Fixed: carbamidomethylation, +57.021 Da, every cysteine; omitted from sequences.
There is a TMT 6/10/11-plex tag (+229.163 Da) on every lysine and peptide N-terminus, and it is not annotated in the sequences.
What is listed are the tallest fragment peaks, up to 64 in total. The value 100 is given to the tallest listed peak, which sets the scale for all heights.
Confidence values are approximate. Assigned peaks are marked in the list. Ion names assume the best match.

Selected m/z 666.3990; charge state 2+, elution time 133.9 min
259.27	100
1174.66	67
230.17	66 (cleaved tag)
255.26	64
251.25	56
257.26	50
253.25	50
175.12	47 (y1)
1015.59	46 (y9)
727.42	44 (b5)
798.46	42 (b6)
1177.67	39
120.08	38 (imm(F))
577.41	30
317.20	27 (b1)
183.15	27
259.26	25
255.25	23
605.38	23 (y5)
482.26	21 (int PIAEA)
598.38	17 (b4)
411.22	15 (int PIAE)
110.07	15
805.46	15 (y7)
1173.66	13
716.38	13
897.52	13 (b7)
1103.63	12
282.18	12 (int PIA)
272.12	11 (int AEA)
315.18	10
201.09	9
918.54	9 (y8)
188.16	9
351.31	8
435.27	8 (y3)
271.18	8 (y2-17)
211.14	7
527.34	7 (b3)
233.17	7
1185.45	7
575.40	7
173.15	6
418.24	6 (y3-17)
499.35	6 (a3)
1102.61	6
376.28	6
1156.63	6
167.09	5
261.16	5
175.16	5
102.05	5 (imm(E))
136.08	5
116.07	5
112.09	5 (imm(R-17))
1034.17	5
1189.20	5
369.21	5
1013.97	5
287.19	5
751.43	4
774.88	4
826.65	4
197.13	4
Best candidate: SPIAEAVFLR 0.99
Precursor mass error: +1.7 ppm
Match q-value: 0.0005
From protein: Low molecular weight phosphotyrosine protein phosphatase (MGAL_10B088301, A0A8B6G4K0)
Protein positions: 18-27
Species: Mytilus galloprovincialis
Neutral mass: 1330.783 Da
Order not fixed by the main ion series: F8-L9

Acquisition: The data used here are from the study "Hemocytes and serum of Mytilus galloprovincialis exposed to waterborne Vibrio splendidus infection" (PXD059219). The sample comes from Mytilus galloprovincialis. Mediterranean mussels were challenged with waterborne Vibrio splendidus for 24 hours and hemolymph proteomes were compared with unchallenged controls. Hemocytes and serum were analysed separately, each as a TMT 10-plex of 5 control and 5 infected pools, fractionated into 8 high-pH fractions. Experimental condition: run type: fraction series; material: hemocytes; tmt mix: 5 control and 5 Vibrio splendidus infected pools; fraction: high pH fraction 6. The enzyme used for digestion was trypsin. Mass spectrometer used: LTQ Orbitrap Elite.